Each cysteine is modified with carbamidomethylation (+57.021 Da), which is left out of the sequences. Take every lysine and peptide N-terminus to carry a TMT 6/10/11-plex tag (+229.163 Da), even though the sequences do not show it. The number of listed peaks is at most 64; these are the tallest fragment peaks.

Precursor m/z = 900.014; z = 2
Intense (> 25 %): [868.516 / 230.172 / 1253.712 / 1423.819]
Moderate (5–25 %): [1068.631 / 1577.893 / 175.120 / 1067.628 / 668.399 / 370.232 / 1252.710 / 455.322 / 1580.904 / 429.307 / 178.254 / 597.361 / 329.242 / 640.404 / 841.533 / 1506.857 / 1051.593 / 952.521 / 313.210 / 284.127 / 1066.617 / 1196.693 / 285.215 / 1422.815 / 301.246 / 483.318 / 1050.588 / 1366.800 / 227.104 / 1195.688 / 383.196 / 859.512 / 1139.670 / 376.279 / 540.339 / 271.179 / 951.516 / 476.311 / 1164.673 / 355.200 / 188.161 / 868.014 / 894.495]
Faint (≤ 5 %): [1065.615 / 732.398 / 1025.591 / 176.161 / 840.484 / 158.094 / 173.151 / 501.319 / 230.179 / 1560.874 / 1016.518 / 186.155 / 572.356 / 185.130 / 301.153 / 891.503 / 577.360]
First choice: M[+15.9949]GIGGAPEGVLAAAALR
Match probability: 99%
Could also be: none
Mods: oxidation on M1
Elemental formula: C75[13C]4H136N21[15N]O23S
Calculated mass: 1797.9974 Da
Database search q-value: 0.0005
Protein: Fructose-1,6-bisphosphatase (Dhaf_4837, B8FZ80)
Taxon: Desulfitobacterium hafniense
Measured neutral mass: 1798.013 Da
Cleavage: one end was not made by the enzyme
Residues whose order the peaks leave open: G2-I3, G5-A6, P7-E8, G9-L11, A13-L16
Ion assignments: y1+ = 175.12, y5+ = 501.32, y6+ = 572.36, y9+ = 841.53, y11+ = 1067.63, y13+ = 1195.69, y14+ = 1252.71, y16+ = 1422.82, b6+ = 732.40, y1-NH3+ = 158.09, y2-NH3+ = 271.18, b2-CH4SO+ = 370.23, b3-CH4SO+ = 483.32, b4-CH4SO+ = 540.34, b5-CH4SO+ = 597.36, b6-CH4SO+ = 668.40, b8-CH4SO+ = 894.50, b9-CH4SO+ = 951.52, b10-CH4SO+ = 1050.59, precursor-CH4SO++ = 868.01, precursor-NH3++ = 891.50, whole tag = 230.17, y11+ M+1 = 1068.63, y13+ M+1 = 1196.69

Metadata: Sample origin: Desulfitobacterium hafniense DCB-2. Recorded for this sample: strain: DCB-2; material: cells; extract: OFF-Gel peptide fraction; fraction: 07. Protein cleavage by trypsin. MS2 spectra: HCD, acquired on Orbitrap Fusion Lumos.